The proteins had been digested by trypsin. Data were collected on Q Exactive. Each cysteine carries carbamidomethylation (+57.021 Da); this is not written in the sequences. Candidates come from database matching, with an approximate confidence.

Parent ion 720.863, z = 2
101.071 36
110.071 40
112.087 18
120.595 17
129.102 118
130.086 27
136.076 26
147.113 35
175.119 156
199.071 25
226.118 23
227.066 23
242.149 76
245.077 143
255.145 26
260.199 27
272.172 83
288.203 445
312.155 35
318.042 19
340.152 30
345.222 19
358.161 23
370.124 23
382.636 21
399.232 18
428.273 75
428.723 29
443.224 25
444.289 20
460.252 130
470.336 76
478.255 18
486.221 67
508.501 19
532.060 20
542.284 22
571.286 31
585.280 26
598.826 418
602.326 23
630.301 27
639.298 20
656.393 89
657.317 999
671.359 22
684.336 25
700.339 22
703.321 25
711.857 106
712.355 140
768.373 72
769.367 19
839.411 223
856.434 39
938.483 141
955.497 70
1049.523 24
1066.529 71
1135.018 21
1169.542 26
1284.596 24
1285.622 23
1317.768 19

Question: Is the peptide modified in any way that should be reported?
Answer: No modifications to list.

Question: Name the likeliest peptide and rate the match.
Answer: EDIQVANNERPR - secure

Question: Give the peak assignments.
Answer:
- immonium Q, 101.071
- immonium R-NH3, 112.087
- y1+, 175.119
- b2-H2O+, 227.066
- int(IQ), 242.149
- b2+, 245.077
- y2-NH3+, 255.145
- y2+, 272.172
- b3-H2O+, 340.152
- b3+, 358.161
- y3+, 428.273
- y7++, 428.723
- y8++, 478.255
- b4+, 486.221
- y9++, 542.284
- b5+, 585.280
- y10++, 598.826
- b6-NH3+, 639.298
- y5+, 671.359
- p-H2O++, 711.857
- p-NH3++, 712.355
- y6-NH3+, 768.373
- y7-NH3+, 839.411
- y7+, 856.434
- y8-NH3+, 938.483
- y8+, 955.497
- y9-NH3+, 1066.529
- b10+, 1169.542

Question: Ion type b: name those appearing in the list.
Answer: b2, b3, b4, b5 and b10.